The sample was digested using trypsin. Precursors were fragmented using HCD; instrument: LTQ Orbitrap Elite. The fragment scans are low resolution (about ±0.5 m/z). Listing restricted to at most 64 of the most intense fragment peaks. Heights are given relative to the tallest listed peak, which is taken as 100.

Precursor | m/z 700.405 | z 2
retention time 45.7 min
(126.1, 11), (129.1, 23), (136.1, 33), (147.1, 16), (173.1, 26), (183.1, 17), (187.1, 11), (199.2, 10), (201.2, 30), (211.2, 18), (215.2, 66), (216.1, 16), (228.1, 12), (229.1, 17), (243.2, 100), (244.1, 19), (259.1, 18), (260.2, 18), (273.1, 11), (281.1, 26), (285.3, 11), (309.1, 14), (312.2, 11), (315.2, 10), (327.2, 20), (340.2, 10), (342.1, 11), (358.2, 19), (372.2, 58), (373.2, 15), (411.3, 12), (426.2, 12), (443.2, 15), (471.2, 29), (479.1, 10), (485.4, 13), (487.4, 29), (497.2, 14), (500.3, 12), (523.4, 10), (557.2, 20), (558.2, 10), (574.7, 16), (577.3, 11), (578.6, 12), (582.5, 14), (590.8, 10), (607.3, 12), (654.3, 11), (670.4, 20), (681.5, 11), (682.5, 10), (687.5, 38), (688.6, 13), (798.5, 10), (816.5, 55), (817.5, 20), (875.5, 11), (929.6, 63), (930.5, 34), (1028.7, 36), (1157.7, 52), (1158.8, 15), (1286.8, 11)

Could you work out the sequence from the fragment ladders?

For the precursor at m/z 700.405 in charge state 2+, the neutral mass is 1398.795 Da.

The y-ion series, read from the C-terminus, with a start of 19.018 (water plus a proton):
y1 147.1: +128.1 = K/Q
y2 260.2: +113.1 = L/I
y4 487.4: +227.2 = possibly A + R, or K/Q + V, or L/I + N
y6 687.5: +200.1 = possibly A + E, or C + P, or L/I + S, or T + V
y7 816.5: +129.0 = E
y8 929.6: +113.1 = L/I
y9 1028.7: +99.1 = V
y10 1157.7: +129.0 = E
y11 1286.8: +129.1 = E
Subtracting the last y ion from MH+: 113.0 = L/I

b ladder (N-terminus first), start = proton (1.007):
b2 243.2: +242.2 = possibly E + L/I, or K/Q + N
b3 372.2: +129.0 = E
b4 471.2: +99.0 = V

From these steps alone: LEEVLE<gap 200.1><gap 227.2>L(K/Q). Leu and Ile weigh the same, so both are written L.

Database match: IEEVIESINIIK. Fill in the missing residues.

SI weighs 200.116, for the gap of 200.1.
NI weighs 227.127, for the gap of 227.2.
Peptide mass: 1398.797 Da (calculated).

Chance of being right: 99%
Assignments:
y1-H2O	129.1
y1	147.1
a2	215.2
b2	243.2
y2	260.2
b3	372.2
b4	471.2
y4	487.4
y6-NH3	670.4
y6	687.5
y6+i	688.6
y7-H2O	798.5
y7	816.5
y7+i	817.5
y8	929.6
y8+i	930.5
y9	1028.7
y10	1157.7
y10+i	1158.8
y11	1286.8